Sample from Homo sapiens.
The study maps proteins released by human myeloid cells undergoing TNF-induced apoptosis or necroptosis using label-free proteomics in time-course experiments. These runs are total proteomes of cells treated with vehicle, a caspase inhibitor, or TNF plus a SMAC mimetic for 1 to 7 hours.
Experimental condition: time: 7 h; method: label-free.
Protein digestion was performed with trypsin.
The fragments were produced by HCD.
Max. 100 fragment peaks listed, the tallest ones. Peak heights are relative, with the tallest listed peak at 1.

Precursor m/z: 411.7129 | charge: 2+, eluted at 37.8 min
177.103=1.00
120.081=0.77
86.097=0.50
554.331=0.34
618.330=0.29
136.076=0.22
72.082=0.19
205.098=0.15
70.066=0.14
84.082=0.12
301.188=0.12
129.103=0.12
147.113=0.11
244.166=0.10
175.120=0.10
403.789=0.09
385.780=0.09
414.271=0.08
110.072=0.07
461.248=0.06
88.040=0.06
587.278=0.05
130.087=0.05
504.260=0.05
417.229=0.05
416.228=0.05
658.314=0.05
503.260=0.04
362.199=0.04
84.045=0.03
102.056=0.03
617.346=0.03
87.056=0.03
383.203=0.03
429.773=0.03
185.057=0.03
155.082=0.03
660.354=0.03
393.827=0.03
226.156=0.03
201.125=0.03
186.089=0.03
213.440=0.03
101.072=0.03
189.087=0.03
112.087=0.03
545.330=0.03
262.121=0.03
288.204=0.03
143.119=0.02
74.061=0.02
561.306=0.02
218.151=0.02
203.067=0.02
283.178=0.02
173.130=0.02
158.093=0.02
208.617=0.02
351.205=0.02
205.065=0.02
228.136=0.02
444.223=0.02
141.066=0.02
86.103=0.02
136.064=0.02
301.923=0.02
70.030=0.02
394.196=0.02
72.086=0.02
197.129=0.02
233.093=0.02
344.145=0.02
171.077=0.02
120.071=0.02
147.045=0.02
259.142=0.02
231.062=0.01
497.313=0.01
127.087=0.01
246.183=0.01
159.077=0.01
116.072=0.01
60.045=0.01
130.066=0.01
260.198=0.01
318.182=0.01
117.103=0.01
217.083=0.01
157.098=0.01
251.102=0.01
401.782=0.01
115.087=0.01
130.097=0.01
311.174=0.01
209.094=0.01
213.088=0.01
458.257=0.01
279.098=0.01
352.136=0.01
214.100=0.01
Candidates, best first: {"GFGM[Oxidation]IGPK": "secure"}
Mods: oxidation on M4; Theoretical neutral mass: 821.4106 Da; Protein: Transmembrane protein 214 (TMEM214, Q6NUQ4); Measured neutral mass: 821.411 Da; Order taken from the database: none
Fragment ions: 147.113 -> y1 | 244.166 -> y2 | 301.188 -> y3 | 414.271 -> y4 | 561.306 -> y5 | 618.330 -> y6 | 383.203 -> y7^2 | 205.098 -> b2 | 262.121 -> b3 | 129.103 -> y1-H2O | 130.087 -> y1-NH3 | 226.156 -> y2-H2O | 283.178 -> y3-H2O | 497.313 -> y5-CH4SO | 554.331 -> y6-CH4SO | 351.205 -> y7-CH4SO^2 | 177.103 -> a2 | 127.087 -> GP-CO internal | 155.082 -> GP internal | 205.065 -> GM[Oxidation] internal | 352.136 -> FGM[Oxidation] internal | 70.066 -> immonium P | 84.082 -> immonium K-NH3 | 86.097 -> immonium L/I | 120.081 -> immonium F